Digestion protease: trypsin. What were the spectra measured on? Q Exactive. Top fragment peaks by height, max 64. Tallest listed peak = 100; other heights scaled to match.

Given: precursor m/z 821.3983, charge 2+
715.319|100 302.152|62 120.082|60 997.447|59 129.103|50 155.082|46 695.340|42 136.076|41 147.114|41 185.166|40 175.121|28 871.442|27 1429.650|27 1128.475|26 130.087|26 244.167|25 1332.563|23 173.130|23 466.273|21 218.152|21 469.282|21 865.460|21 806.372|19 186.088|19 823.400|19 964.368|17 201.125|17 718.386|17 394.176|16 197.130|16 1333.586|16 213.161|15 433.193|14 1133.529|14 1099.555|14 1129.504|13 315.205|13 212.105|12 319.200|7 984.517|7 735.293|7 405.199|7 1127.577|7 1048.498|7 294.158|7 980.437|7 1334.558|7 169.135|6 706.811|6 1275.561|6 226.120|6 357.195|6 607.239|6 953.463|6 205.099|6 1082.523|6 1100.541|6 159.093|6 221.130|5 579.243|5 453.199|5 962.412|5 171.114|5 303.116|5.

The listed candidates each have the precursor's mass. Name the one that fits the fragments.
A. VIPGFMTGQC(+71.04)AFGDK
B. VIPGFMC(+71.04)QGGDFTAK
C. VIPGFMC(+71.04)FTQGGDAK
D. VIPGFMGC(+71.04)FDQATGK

Candidate B: VIPGFMC(+71.04)QGGDFTAK.

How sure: high, 90%
Peak assignments: y1 at 147.114; y2 at 218.152; y3 at 319.200; y4 at 466.273; y7 at 695.340; y8 at 823.400; y9 at 997.447; y10 at 1128.475; y11 at 1275.561; y12 at 1332.563; y13 at 1429.650; y13^2 at 715.319; b2 at 213.161; y1-18 at 129.103; y1-17 at 130.087; y2-17 at 201.125; y8-17 at 806.372; y13-17^2 at 706.811; a2 at 185.166; int(PG) at 155.082; int(QG) at 186.088; int(GF) at 205.099; int(PGF) at 302.152; int(C(+71.04)Q) at 303.116; int(PGFM) at 433.193; int(PGFMC(+71.04)) at 607.239; F immonium at 120.082